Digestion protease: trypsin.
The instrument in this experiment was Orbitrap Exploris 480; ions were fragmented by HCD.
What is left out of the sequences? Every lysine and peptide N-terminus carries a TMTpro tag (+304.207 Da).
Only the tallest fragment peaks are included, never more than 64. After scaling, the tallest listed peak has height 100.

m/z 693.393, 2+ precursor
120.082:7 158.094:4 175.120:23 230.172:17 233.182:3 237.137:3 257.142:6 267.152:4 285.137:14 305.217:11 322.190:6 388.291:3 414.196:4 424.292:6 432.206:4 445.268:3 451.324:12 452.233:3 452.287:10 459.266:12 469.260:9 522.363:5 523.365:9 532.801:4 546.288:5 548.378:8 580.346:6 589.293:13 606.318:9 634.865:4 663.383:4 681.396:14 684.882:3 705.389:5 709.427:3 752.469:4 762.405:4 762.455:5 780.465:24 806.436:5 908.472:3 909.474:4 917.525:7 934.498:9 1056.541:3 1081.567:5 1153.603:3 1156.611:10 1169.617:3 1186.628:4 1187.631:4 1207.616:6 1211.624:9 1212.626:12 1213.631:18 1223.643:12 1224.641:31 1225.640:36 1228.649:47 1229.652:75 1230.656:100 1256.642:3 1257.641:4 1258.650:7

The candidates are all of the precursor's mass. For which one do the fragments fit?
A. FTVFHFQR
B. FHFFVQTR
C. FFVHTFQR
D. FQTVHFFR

It is D, FQTVHFFR. How many b and y ions match? 4 for A, 4 for B, 4 for C and 14 for D.

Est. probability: 99%
Annotation: 120.082: imm F, 158.094: y1-17, 175.120: y1, 305.217: whole tag, 322.190: y2, 424.292: a1, 432.206: HFF internal, 452.233: y3-17, 452.287: b1, 459.266: b5^2, 469.260: y3, 532.801: b6^2, 580.346: b2, 589.293: y4-17, 606.318: y4, 663.383: b3-18, 681.396: b3, 684.882: precursor-17^2, 705.389: y5, 752.469: a4, 762.455: b4-18, 780.465: b4, 806.436: y6, 917.525: b5, 934.498: y7